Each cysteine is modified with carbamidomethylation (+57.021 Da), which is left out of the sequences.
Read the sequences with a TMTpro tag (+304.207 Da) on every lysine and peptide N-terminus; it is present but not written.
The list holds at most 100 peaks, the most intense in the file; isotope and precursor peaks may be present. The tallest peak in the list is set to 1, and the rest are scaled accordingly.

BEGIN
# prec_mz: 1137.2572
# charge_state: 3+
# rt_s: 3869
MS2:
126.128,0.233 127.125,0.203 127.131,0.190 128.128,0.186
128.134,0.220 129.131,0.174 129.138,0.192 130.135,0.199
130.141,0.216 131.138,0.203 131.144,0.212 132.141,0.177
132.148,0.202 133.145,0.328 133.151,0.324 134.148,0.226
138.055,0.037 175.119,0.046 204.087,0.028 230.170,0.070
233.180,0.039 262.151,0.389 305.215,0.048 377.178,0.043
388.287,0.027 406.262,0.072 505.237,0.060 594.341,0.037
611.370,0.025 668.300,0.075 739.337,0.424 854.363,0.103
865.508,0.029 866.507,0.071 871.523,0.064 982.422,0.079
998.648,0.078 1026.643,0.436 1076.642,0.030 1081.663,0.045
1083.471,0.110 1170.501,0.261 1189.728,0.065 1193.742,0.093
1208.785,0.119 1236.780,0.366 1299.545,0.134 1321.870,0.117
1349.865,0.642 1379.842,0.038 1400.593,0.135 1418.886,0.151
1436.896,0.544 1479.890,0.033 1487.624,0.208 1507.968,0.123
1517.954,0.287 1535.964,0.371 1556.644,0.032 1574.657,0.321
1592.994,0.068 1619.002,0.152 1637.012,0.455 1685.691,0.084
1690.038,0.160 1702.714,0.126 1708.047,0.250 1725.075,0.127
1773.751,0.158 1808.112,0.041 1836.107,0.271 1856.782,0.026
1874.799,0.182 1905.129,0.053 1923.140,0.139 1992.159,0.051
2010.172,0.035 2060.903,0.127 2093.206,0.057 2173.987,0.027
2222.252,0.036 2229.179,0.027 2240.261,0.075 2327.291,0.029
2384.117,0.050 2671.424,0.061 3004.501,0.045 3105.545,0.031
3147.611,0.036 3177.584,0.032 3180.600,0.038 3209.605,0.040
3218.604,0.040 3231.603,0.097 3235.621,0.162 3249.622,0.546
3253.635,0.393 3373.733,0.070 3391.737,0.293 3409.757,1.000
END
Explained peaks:
ion	m/z
y1+	175.119
y2+	262.151
y3+	377.178
y4+	505.237
y5+	668.300
y6+	739.337
y7+	854.363
y8+	982.422
y9+	1083.471
y10+	1170.501
y11+	1299.545
y12+	1400.593
y13+	1487.624
y14+	1574.657
y15+	1702.714
y16+	1773.751
y17+	1874.799
y19+	2060.903
y20+	2173.987
y22+	2384.117
y25+	3004.501
b1+	406.262
b3+	594.341
b4+	1026.643
b6+	1236.780
b7+	1349.865
b8+	1436.896
b9+	1535.964
b10+	1637.012
b11+	1708.047
b12+	1836.107
b13+	1923.140
b14+	2010.172
b16+	2240.261
b17+	2327.291
b20+	2671.424
b25+	3235.621
y14-H2O+	1556.644
y15-NH3+	1685.691
y17-H2O+	1856.782
b8-H2O+	1418.886
b9-H2O+	1517.954
b10-H2O+	1619.002
b11-H2O+	1690.038
b13-H2O+	1905.129
b14-H2O+	1992.159
b15-H2O+	2093.206
b16-H2O+	2222.252
b25-NH3+	3218.604
a4+	998.648
a6+	1208.785
a7+	1321.870
a9+	1507.968
a12+	1808.112
parent+	3409.757
intact tag	305.215
reporter ion	126.128
reporter ion	127.125
reporter ion	127.131
reporter ion	128.128
reporter ion	128.134
reporter ion	129.131
reporter ion	129.138
reporter ion	130.135
reporter ion	130.141
reporter ion	131.138
reporter ion	131.144
reporter ion	132.141
reporter ion	132.148
reporter ion	133.145
reporter ion	133.151
reporter ion	134.148
Likeliest peptide: TTSKPLISVTAQSSTESTQDAYQDSR [confident]
Modifications: only the fixed ones | Molecular formula: C131[13C]14H239N35[15N]4O54 | Theoretical neutral mass: 3408.7506 Da | Error: -0.2 ppm | Explained intensity: 84% | Cleavages seen: 23 of 25 | From protein: Disks large-associated protein 2 (Dlgap2, P97837) | Protein positions: 624-649 | Precursor neutral mass: 3408.750 Da | Order not shown by the fragments: T2-S3, P5-L6

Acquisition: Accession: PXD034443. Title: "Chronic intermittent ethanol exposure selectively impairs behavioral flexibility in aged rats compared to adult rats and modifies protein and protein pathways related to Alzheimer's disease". The origin of the sample is Rattus norvegicus. Recorded for this sample: material: hippocampus; time: young adult (8 weeks old at start); tmt mix: ethanol gavage and water gavage rats; fraction: 6. The digestion used trypsin. Tandem mass spectra were obtained on Q Exactive HF.